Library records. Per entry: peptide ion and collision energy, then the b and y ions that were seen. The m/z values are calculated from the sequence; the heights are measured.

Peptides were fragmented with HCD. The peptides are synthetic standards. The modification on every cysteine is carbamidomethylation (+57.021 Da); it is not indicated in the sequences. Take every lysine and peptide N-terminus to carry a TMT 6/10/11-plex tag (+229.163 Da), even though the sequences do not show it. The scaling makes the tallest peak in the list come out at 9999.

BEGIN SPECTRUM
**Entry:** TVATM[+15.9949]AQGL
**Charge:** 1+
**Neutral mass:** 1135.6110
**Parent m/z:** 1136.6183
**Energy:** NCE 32
> 132.102|100 "y1"
> 317.182|600 "y3"
> 331.218|5698 "b1"
> 388.219|300 "y4"
> 430.286|8798 "b2"
> 501.323|9999 "b3"
> 535.254|100 "y5"
> 602.371|9501 "b4"
> 636.302|100 "y6"
> 749.406|3100 "b5"
> 820.444|1999 "b6"
> 948.502|1800 "b7"
> 1005.524|700 "b8"
END SPECTRUM

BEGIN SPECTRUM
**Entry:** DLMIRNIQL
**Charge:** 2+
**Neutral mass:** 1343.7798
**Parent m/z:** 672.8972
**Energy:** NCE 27
> 260.160|1000 "y2"
> 345.197|3000 "b1"
> 429.757|1000 "b5++"
> 486.779|1000 "b6++"
> 543.321|1999 "b7++"
> 589.322|1000 "b3"
> 607.350|9999 "b8++"
> 702.406|1000 "b4"
> 1000.597|1999 "y8"
END SPECTRUM

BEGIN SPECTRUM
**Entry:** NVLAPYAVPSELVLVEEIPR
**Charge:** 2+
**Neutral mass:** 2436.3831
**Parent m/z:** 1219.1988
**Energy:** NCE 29
> 272.172|500 "y2"
> 344.213|1300 "b1"
> 385.256|500 "y3"
> 443.282|2800 "b2"
> 514.298|500 "y4"
> 556.366|4799 "b3"
> 627.403|9999 "b4"
> 643.341|400 "y5"
> 724.456|200 "b5"
> 742.409|400 "y6"
> 855.493|300 "y7"
> 887.519|700 "b6"
> 954.562|200 "y8"
> 958.556|1400 "b7"
> 1057.624|3000 "b8"
> 1067.646|300 "y9"
> 1283.721|100 "y11"
> 1370.752|100 "b11"
> 1380.773|3701 "y12"
> 1479.842|800 "y13"
> 1483.836|100 "b12"
> 1550.879|500 "y14"
> 1582.904|100 "b13"
> 1713.942|300 "y15"
> 1795.057|100 "b15"
> 1810.995|5000 "y16"
> 1882.032|1200 "y17"
> 1995.116|700 "y18"
END SPECTRUM

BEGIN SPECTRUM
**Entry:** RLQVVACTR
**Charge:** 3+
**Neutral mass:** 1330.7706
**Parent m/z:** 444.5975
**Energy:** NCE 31
> 175.119|4599 "y1"
> 193.639|1600 "b1++"
> 218.602|100 "y3++"
> 250.181|500 "b2++"
> 254.121|300 "y4++"
> 276.167|700 "y2"
> 303.655|500 "y5++"
> 314.211|1800 "b3++"
> 363.745|1100 "b4++"
> 386.271|300 "b1"
> 413.279|2400 "b5++"
> 436.197|2500 "y3"
> 448.798|5000 "b6++"
> 499.355|2199 "b2"
> 507.234|9999 "y4"
> 528.813|4099 "b7++"
> 579.337|1999 "b8++"
> 606.303|7900 "y5"
> 627.414|300 "b3"
> 705.371|2600 "y6"
> 726.482|400 "b4"
> 825.551|400 "b5"
> 833.430|800 "y7"
> 896.588|500 "b6"
> 946.514|700 "y8"
> 1056.619|200 "b7"
END SPECTRUM

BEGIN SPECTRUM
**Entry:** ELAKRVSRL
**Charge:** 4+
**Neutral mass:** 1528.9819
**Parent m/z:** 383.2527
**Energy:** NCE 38
> 132.102|500 "y1"
> 288.203|300 "y2"
> 315.706|400 "y5++"
> 352.903|1100 "b5+++"
> 353.571|3501 "y7+++"
> 359.213|9999 "b1"
> 375.235|2900 "y3"
> 385.925|200 "b6+++"
> 391.266|2300 "y8+++"
> 450.800|2800 "b4++"
> 466.970|200 "b8+++"
> 472.297|6098 "b2"
> 474.303|3200 "y4"
> 529.853|200 "y7++"
> 543.334|1400 "b3"
> 578.384|700 "b6++"
> 630.405|300 "y5"
END SPECTRUM

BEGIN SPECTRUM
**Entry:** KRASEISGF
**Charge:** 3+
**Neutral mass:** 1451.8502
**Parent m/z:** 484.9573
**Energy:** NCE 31
> 166.086|6498 "y1"
> 223.108|3701 "y2"
> 310.140|500 "y3"
> 372.268|200 "b2++"
> 451.303|300 "b4++"
> 515.824|9999 "b5++"
> 572.366|4199 "b6++"
> 615.882|7099 "b7++"
> 644.393|9799 "b8++"
> 1030.641|200 "b5"
END SPECTRUM

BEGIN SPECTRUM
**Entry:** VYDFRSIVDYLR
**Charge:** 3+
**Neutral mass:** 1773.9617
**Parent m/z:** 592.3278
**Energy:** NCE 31
> 175.119|500 "y1"
> 329.239|200 "b1"
> 451.266|900 "y3"
> 455.753|200 "b5++"
> 566.293|100 "y4"
> 584.827|9999 "y9++"
> 607.329|4899 "b3"
> 662.859|1100 "b9++"
> 665.362|200 "y5"
> 744.390|200 "b10++"
> 800.932|100 "b11++"
> 865.478|200 "y7"
END SPECTRUM

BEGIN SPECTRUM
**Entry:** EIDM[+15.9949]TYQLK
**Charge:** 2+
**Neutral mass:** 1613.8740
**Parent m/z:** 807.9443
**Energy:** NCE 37
> 359.213|8300 "b1"
> 376.276|6298 "y1"
> 472.297|2800 "b2"
> 489.360|3798 "y2"
> 587.324|9999 "b3"
> 617.418|2500 "y3"
> 734.359|400 "b4"
> 780.482|5297 "y4"
> 835.407|400 "b5"
> 881.529|1600 "y5"
> 998.470|300 "b6"
> 1028.565|200 "y6"
> 1126.529|400 "b7"
> 1143.592|100 "y7"
> 1239.613|200 "b8"
END SPECTRUM

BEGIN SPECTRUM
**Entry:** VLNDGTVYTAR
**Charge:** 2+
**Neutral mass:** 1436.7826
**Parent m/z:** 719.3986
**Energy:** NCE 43
> 175.119|8998 "y1"
> 246.156|1600 "y2"
> 329.239|8798 "b1"
> 347.204|1100 "y3"
> 442.323|2900 "b2"
> 510.267|1300 "y4"
> 555.283|200 "y10++"
> 556.366|1800 "b3"
> 609.336|700 "y5"
> 671.393|3899 "b4"
> 710.383|600 "y6"
> 728.414|2099 "b5"
> 767.405|9999 "y7"
> 829.462|4599 "b6"
> 882.432|700 "y8"
> 928.530|1899 "b7"
> 996.474|1000 "y9"
> 1091.593|500 "b8"
> 1109.559|1999 "y10"
END SPECTRUM

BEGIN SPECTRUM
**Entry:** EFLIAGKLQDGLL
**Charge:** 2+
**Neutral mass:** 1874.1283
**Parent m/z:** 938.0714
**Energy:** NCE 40
> 359.213|9999 "b1"
> 506.281|9901 "b2"
> 609.387|2300 "b7++"
> 619.365|9999 "b3"
> 665.929|800 "b8++"
> 729.958|700 "b9++"
> 732.449|4499 "b4"
> 787.471|2400 "b10++"
> 803.486|2300 "b5"
> 815.982|700 "b11++"
> 860.508|900 "b6"
> 1072.656|700 "y8"
> 1143.693|1100 "y9"
> 1256.778|500 "y10"
END SPECTRUM